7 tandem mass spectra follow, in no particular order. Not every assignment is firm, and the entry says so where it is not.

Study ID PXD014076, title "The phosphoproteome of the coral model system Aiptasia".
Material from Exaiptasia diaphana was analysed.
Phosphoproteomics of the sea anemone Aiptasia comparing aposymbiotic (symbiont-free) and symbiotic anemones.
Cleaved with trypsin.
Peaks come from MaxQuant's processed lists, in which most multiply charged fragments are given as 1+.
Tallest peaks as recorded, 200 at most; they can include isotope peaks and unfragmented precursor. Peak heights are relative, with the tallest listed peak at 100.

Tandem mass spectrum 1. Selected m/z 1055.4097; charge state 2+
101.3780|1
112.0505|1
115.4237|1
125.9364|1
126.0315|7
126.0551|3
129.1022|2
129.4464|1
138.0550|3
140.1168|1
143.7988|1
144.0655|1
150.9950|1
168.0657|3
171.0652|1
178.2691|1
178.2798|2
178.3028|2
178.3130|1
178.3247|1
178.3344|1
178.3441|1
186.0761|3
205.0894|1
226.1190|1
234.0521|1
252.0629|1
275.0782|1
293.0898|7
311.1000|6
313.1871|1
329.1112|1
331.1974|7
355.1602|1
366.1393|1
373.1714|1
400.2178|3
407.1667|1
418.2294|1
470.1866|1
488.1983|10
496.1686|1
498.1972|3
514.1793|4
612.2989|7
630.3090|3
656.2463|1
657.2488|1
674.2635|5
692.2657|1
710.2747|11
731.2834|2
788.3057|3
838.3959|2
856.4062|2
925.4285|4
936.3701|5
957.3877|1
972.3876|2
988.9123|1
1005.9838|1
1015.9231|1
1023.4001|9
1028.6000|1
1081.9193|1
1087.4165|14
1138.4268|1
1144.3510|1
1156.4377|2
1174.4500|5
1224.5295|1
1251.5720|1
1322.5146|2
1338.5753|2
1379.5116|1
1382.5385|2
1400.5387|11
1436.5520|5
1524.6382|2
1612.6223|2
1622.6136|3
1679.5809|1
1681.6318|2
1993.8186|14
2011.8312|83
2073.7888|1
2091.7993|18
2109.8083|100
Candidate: KDEDGEGGPSDSPEPDS[Phospho]PSK
Match confidence: 98%
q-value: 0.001
Protein: Class II aldolase/adducin N-terminal domain-containing protein (A0A913WXE9)
Explained peaks:
* 129.10 = y1-H2O+
* 226.12 = b2-H2O+
* 313.19 = y3-H2O+
* 331.20 = y3+
* 355.16 = b3-H2O+
* 373.17 = b3+
* 400.22 = y4-H3PO4+
* 470.19 = b4-H2O+
* 488.20 = b4+
* 498.20 = y4+
* 612.30 = y6-H3PO4+
* 656.25 = b6-H2O+
* 674.26 = b6+
* 692.27 = y6-H2O+
* 710.27 = y6+
* 731.28 = b7+
* 788.31 = b8+
* 838.40 = y8-H3PO4+
* 925.43 = y9-H3PO4+
* 936.37 = y8+
* 972.39 = b10+
* 1023.40 = y9+
* 1087.42 = b11+
* 1138.43 = y10+
* 1156.44 = b12-H2O+
* 1174.45 = b12+
* 1224.53 = y12-H3PO4+
* 1322.51 = y12+
* 1338.58 = y14-H3PO4+
* 1382.54 = b14-H2O+
* 1400.54 = b14+
* 1436.55 = y14+
* 1524.64 = y16-H3PO4+
* 1612.62 = b16+
* 1622.61 = y16+
* 1681.63 = b17-H3PO4+
* 2109.81 = prec+

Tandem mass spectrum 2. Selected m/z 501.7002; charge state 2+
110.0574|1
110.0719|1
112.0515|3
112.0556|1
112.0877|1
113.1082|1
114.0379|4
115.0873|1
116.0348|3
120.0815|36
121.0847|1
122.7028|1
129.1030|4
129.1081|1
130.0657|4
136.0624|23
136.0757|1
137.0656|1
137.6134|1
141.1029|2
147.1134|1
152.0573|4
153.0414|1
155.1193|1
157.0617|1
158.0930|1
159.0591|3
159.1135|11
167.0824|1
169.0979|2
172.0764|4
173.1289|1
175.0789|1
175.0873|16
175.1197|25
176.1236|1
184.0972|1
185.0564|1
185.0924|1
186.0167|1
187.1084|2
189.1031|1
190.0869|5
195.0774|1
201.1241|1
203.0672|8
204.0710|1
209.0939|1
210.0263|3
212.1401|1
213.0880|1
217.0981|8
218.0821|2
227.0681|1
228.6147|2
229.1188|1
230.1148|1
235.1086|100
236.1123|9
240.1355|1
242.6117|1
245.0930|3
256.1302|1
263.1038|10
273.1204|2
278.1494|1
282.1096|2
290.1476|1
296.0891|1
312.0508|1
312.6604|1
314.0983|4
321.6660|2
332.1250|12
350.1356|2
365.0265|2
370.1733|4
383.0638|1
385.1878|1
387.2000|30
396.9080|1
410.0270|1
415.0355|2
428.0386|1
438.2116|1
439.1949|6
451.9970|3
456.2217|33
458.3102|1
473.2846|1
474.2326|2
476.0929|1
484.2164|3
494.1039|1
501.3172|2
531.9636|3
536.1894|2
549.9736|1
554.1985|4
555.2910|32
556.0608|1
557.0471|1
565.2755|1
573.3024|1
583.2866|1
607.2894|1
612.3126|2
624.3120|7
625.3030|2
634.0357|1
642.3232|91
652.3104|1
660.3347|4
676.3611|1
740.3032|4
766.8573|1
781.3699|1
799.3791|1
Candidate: DFSVS[Phospho]PDR
Match confidence: 99%
Protein: Serine/threonine-protein kinase PRP4 homolog (A0A913X7B5)
Explained peaks:
* 112.09 = immonium R-NH3
* 120.08 = immonium F
* 121.08 = immonium F 13C
* 158.09 = y1-NH3+
* 159.11 = int SV-CO
* 169.10 = int SV-H2O
* 175.12 = y1+
* 176.12 = y1+ 13C
* 185.09 = int PD-CO
* 187.11 = int SV
* 213.09 = int PD
* 228.61 = y4-H3PO4++
* 229.12 = y4-H3PO4++ 13C
* 235.11 = a2+
* 236.11 = a2+ 13C
* 245.09 = b2-H2O+
* 263.10 = b2+
* 273.12 = y2-NH3+
* 278.15 = y5-H3PO4++
* 290.15 = y2+
* 321.67 = y6-H3PO4++
* 332.13 = b3-H2O+
* 350.14 = b3+
* 370.17 = y3-NH3+
* 387.20 = y3+
* 456.22 = y4-H3PO4+
* 536.19 = y4-H2O+
* 554.20 = y4+
* 555.29 = y5-H3PO4+
* 642.32 = y6-H3PO4+
* 740.30 = y6+

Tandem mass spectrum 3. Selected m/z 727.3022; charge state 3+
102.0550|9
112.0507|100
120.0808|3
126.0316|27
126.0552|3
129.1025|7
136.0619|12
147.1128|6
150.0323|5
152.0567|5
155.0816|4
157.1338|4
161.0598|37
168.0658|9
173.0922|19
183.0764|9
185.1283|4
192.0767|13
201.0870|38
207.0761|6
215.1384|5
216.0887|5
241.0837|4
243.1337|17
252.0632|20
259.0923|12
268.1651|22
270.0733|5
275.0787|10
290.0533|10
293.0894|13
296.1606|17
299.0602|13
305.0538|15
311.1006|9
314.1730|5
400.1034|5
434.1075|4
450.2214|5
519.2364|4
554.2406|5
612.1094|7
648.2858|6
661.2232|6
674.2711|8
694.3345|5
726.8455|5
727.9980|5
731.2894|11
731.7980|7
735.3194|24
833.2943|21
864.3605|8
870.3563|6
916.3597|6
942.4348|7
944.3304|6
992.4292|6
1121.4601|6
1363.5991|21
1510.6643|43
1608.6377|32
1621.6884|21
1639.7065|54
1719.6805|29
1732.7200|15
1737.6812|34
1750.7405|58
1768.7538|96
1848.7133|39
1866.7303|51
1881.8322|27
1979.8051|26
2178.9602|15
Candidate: EAIEEFNKEQESES[Phospho]SSEK
Match confidence: 80%
Other contenders: EAIEEFNKEQES[Phospho]ESSSEK (10%); EAIEEFNKEQESESSS[Phospho]EK (5%)
Protein: Nucleolar protein 56 (A0A913Y311)
Explained peaks, taking the likeliest candidate:
* 102.06 = a1+
* 120.08 = immonium F
* 129.10 = y1-H2O+
* 147.11 = y1+
* 157.13 = int AI-CO
* 173.09 = a2+
* 183.08 = b2-H2O+
* 185.13 = int AI
* 201.09 = b2+
* 215.14 = int IE-CO
* 241.08 = int EE-H2O
* 243.13 = int IE
* 259.09 = int EE
* 296.16 = b3-H2O+
* 314.17 = b3+
* 450.22 = y4+
* 519.24 = y5-H3PO4+
* 554.24 = b5-H2O+
* 648.29 = y6-H3PO4+
* 674.27 = y11++
* 731.29 = y12++
* 735.32 = y7-H3PO4+
* 833.29 = y7+
* 864.36 = y8-H3PO4+
* 944.33 = y8-H2O+
* 992.43 = y9-H3PO4+
* 1121.46 = y10-H3PO4+
* 1363.60 = y12-H3PO4+
* 1510.66 = y13-H3PO4+
* 1608.64 = y13+
* 1639.71 = y14-H3PO4+
* 1719.68 = y14-H2O+
* 1737.68 = y14+
* 1768.75 = y15-H3PO4+
* 1848.71 = y15-H2O+
* 1866.73 = y15+
* 1881.83 = y16-H3PO4+
* 1979.81 = y16+

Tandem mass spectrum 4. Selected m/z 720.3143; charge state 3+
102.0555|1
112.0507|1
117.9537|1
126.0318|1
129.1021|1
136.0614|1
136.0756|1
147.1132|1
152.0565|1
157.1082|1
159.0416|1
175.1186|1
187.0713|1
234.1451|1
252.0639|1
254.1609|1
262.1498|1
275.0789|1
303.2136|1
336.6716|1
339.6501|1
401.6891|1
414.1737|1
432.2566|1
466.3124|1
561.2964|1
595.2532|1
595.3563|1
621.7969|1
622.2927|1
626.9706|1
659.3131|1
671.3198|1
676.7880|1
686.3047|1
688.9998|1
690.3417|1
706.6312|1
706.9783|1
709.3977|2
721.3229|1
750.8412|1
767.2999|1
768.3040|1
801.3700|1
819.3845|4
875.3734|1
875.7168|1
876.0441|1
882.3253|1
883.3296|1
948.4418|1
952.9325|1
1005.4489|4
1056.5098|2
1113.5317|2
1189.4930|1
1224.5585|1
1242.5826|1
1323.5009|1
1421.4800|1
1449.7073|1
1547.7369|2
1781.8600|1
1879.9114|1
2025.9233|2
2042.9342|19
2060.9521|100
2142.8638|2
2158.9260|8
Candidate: RPLVENYS[Phospho]DGEEEEEKR
Match confidence: 90%
Protein: ubiquitinyl hydrolase 1 (A0A913YKI1)
Explained peaks:
* 102.06 = immonium E
* 136.08 = immonium Y
* 157.11 = y1-H2O+
* 175.12 = y1+
* 254.16 = b2+
* 303.21 = y2+
* 336.67 = y5-H2O++
* 432.26 = y3+
* 466.31 = b4+
* 561.30 = y4+
* 595.25 = y10-H3PO4++
* 595.36 = b5+
* 621.80 = b11-H3PO4++
* 622.29 = b11-H3PO4++ 13C
* 676.79 = y11-H3PO4++
* 690.34 = y5+
* 709.40 = b6+
* 750.84 = b13-H3PO4++
* 801.37 = y6-H2O+
* 819.38 = y6+
* 952.93 = y16-H3PO4++
* 1005.45 = y8+
* 1056.51 = b9-H3PO4+
* 1113.53 = b10-H3PO4+
* 1189.49 = y10-H3PO4+
* 1242.58 = b11-H3PO4+
* 2158.93 = prec+

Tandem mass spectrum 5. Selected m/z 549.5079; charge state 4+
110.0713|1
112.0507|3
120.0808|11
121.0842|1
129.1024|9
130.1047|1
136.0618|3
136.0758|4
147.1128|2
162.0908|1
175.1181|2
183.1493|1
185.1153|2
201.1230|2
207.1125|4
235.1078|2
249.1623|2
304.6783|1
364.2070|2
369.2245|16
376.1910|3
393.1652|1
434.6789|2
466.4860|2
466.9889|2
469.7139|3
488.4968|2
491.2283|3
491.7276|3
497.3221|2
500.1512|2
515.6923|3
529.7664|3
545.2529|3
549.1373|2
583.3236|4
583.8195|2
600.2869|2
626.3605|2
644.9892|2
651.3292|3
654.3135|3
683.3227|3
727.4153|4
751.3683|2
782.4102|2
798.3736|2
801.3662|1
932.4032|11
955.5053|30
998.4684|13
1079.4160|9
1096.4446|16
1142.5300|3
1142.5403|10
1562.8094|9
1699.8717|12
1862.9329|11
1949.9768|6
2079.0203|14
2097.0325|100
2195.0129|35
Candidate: FSYHGS[Phospho]RDPIPMTEKPPR
Match confidence: 98%
Protein: G-protein coupled receptors family 1 profile domain-containing protein (A0A913X7H3)
Explained peaks:
* 110.07 = immonium H
* 120.08 = immonium F
* 121.08 = immonium F 13C
* 136.08 = immonium Y
* 175.12 = y1+
* 185.12 = y3++
* 207.11 = a2+
* 235.11 = b2+
* 249.16 = y4++
* 304.68 = y5-H2O++
* 364.21 = y6++
* 369.22 = y3+
* 497.32 = y4+
* 515.69 = b8++
* 545.25 = prec-NH3++++
* 583.32 = y10++
* 626.36 = y5+
* 654.31 = y16+++
* 683.32 = y17+++
* 727.42 = y6+
* 932.40 = b8-H3PO4+
* 955.51 = y8+
* 1142.54 = b10-H3PO4+
* 1562.81 = y14-H3PO4+
* 1699.87 = y15-H3PO4+
* 1862.93 = y16-H3PO4+
* 1949.98 = y17-H3PO4+
* 2195.01 = prec+

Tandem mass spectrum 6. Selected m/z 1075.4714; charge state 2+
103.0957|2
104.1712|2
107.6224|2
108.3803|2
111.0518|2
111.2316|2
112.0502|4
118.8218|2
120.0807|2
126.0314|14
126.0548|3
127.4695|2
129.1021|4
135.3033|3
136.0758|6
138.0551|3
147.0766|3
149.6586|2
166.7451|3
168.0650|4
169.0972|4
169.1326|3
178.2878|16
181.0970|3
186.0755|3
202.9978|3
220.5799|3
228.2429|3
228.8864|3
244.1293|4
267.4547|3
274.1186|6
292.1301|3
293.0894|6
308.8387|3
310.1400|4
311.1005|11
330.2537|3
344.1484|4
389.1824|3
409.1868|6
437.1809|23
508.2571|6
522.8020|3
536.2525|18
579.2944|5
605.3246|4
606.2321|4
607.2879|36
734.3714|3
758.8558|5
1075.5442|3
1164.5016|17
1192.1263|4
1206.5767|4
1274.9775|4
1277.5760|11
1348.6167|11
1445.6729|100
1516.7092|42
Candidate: GFS[Phospho]YVAPALADEDETTQQK
Match confidence: 99%
Protein: Ribosomal protein S6 kinase (A0A913WXJ0)
Explained peaks:
* 120.08 = immonium F
* 129.10 = y1-H2O+
* 136.08 = immonium Y
* 169.10 = int AP
* 274.12 = b3-H3PO4+
* 437.18 = b4-H3PO4+
* 536.25 = b5-H3PO4+
* 605.32 = y5+
* 607.29 = b6-H3PO4+
* 734.37 = y6+
* 758.86 = y14++
* 1164.50 = y10+
* 1277.58 = y11+
* 1348.62 = y12+
* 1445.67 = y13+
* 1516.71 = y14+

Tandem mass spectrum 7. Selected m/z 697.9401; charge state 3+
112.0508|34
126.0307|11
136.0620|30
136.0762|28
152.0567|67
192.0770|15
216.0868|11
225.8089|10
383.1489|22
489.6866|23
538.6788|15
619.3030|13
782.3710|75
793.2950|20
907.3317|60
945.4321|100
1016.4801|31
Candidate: RGS[Phospho]DDS[Phospho]INAAYYDNVGSK
Match confidence: 90%
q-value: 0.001
Protein: Uncharacterized protein (A0A913Y8P7)
Explained peaks:
* 136.08 = immonium Y
* 489.69 = b9-H3PO4++
* 538.68 = b9++
* 619.30 = y6+
* 782.37 = y7+
* 793.30 = b7-H3PO4+
* 907.33 = b8-H3PO4+
* 945.43 = y8+
* 1016.48 = y9+